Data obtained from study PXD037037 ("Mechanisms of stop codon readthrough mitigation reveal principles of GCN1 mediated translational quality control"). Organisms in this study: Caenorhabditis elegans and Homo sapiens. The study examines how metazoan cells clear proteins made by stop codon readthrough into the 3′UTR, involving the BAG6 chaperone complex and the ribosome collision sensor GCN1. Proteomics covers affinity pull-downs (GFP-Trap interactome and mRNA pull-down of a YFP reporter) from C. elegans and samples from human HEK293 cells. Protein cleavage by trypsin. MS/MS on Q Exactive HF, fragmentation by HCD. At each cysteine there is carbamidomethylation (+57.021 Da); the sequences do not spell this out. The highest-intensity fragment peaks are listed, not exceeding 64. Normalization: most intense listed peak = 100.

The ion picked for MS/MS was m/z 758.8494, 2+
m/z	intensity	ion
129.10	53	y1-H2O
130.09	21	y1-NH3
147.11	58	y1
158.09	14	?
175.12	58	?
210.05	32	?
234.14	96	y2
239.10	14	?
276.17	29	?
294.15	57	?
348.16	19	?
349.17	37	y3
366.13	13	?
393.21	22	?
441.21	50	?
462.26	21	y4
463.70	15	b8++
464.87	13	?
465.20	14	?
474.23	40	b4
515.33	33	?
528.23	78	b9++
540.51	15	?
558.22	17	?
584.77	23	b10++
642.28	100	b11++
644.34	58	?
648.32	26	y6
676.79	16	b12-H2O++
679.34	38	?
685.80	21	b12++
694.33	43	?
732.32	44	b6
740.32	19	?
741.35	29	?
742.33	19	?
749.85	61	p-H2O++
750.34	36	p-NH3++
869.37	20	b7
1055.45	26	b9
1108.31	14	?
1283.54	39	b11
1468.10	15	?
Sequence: RTTDEEHGELDSK
Estimated confidence: 99%
Modifications: none
Formula: C60H97N19O27
Calculated monoisotopic mass: 1515.6801 Da
Precursor neutral mass: 1515.684 Da
Order not fixed by the main ion series: R1-D4